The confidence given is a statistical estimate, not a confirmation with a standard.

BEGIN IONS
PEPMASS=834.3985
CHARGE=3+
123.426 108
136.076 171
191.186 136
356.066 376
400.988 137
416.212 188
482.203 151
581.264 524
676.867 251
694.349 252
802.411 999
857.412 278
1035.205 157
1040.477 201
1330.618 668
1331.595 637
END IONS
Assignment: GSHEAVLYNSIPENGMPQAEVMK 90%
Calculated monoisotopic mass: 2500.1726 Da | Precursor error: +0.4 ppm | Backbone bonds with an ion: 6 of 22 | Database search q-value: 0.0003 | From protein: phenylalanine--tRNA ligase (LOC113496381, A0A7E5VSX5) | Position in protein: 69-91 | Species: Trichoplusia ni | Order not fixed by the main ion series: G1-A5, N9-I11, P12-M16, P17-K23
Interpreted peaks:
136.076: Imm-Y
482.203: b(5)
581.264: b(6)
694.349: b(7)
802.411: y(7)
857.412: b(8)
1040.477: b(10)-H2O
1330.618: y(12)

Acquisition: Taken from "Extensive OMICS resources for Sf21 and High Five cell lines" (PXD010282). Organisms in this study: Spodoptera frugiperda and Trichoplusia ni. Sample conditions: strain: High Five; material: cells; extract: tryptic peptides, high pH reversed-phase prefractionated; method: MaxQuant Andromeda peak list, HCD FTMS. The protease here was trypsin. These are deconvoluted peaks, so an ion of higher charge, the precursor included, can appear at its 1+ m/z.